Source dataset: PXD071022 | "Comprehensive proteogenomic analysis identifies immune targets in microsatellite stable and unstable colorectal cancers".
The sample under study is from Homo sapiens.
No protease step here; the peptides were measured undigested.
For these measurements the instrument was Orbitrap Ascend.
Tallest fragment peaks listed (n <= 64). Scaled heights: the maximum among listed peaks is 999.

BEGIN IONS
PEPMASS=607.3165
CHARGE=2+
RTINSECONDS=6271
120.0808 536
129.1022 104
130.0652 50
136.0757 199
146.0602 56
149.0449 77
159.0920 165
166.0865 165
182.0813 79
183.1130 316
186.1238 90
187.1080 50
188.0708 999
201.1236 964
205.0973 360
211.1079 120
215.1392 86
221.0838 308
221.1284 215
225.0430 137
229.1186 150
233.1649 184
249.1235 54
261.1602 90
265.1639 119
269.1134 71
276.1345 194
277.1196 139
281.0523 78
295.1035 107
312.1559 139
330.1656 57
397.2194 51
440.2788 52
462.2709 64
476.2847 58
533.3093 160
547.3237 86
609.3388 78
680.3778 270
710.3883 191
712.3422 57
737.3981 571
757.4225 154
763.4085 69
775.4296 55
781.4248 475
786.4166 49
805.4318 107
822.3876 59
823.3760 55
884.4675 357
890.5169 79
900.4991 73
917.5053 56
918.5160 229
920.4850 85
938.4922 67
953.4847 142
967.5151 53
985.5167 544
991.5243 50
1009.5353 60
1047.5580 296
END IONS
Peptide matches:
#1 EVTFGKLYAW	0.99
Modifications: none | Molecular formula: C60H84N12O15 | Monoisotopic mass: 1212.6179 Da | Error: +0.4 ppm | Matched intensity: 50%
Fragment assignments: 120.0808 -> Imm-F | 136.0757 -> Imm-Y | 159.0920 -> Imm-W | 186.1238 -> int(GK) | 201.1236 -> a2+ | 205.0973 -> y1+ | 211.1079 -> b2-H2O+ | 221.1284 -> int(TF-CO) | 229.1186 -> b2+ | 249.1235 -> int(TF) | 276.1345 -> y2+ | 312.1559 -> b3-H2O+ | 330.1656 -> b3+ | 462.2709 -> int(GKLY) | 476.2847 -> int(KLYA) | 680.3778 -> y5+ | 737.3981 -> y6+ | 757.4225 -> b7-H2O+ | 775.4296 -> b7+ | 884.4675 -> y7+ | 920.4850 -> b8-H2O+ | 938.4922 -> b8+ | 985.5167 -> y8+ | 991.5243 -> b9-H2O+ | 1009.5353 -> b9+